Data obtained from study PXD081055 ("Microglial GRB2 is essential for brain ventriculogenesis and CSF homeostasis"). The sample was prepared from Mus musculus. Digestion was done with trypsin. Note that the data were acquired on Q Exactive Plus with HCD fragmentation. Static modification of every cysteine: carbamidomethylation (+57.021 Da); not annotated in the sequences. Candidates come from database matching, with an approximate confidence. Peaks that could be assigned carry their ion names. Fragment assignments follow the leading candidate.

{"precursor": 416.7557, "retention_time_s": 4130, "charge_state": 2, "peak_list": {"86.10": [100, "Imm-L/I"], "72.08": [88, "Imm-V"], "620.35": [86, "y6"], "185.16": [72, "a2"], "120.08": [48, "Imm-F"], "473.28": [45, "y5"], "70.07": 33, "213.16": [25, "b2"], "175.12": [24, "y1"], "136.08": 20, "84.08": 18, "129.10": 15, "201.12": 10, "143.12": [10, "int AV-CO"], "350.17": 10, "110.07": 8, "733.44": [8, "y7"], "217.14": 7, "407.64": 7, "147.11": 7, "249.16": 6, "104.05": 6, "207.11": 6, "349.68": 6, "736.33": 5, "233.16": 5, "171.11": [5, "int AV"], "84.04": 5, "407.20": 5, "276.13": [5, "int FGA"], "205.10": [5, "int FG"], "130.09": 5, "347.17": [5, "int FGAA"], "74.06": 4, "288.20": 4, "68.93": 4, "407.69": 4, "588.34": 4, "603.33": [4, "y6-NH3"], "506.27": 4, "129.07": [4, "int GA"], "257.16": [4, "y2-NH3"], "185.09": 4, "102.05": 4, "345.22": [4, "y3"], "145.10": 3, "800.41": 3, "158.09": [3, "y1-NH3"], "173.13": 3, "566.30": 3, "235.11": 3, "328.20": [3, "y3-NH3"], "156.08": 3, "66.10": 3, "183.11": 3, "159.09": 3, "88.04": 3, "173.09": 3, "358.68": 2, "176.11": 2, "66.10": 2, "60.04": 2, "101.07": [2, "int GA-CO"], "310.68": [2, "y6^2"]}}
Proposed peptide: VLFGAAVR
Chance of being right: 95%
Other contenders: none close
Calculated monoisotopic mass: 831.4967 Da; Precursor mass error: +0.2 ppm; Matched intensity: 68%; Bond coverage: 5 of 7; Source protein: Pre-rRNA-processing protein TSR2 homolog (Tsr2, Q8C8T8); Residues: 10-17; Residues whose order the peaks leave open: G4-A5, A6-V7